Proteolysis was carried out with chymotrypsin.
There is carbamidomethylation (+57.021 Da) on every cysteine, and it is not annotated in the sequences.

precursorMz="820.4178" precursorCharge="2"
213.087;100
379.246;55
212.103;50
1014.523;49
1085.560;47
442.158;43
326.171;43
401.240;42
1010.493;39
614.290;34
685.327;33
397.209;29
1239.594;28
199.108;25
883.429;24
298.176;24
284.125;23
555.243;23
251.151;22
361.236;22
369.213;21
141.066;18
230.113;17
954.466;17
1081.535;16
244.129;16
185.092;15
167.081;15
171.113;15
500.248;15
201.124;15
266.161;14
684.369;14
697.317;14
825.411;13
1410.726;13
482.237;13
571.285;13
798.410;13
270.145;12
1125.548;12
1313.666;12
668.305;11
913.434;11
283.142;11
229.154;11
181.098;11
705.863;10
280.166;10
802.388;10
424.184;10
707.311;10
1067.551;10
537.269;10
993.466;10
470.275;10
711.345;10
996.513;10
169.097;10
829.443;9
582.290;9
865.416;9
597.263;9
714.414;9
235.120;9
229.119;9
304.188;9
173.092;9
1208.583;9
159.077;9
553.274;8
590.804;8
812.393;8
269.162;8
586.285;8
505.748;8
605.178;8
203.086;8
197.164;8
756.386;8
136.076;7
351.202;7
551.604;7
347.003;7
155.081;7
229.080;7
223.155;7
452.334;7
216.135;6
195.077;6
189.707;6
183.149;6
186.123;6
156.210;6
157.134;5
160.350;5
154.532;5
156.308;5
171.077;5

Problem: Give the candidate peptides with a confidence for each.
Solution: GTAPDIAGQDKANPTAL, 0.99

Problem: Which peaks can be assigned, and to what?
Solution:
141.066	b(2)-18
159.077	b(2)
212.103	b(3)-18
230.113	b(3)
270.145	TAP internal
283.142	ANP internal
284.125	APD internal
304.188	y(3)
326.171	PDI internal
397.209	APDI internal
401.240	y(4)
424.184	b(5)-18
537.269	b(6)-18
582.290	PDIAGQ internal
705.863	y(14)(2+)
714.414	y(7)
829.443	y(8)
996.513	y(10)-18
1014.523	y(10)
1067.551	y(11)-18
1085.560	y(11)
1125.548	b(12)
1239.594	b(13)
1313.666	y(13)
1410.726	y(14)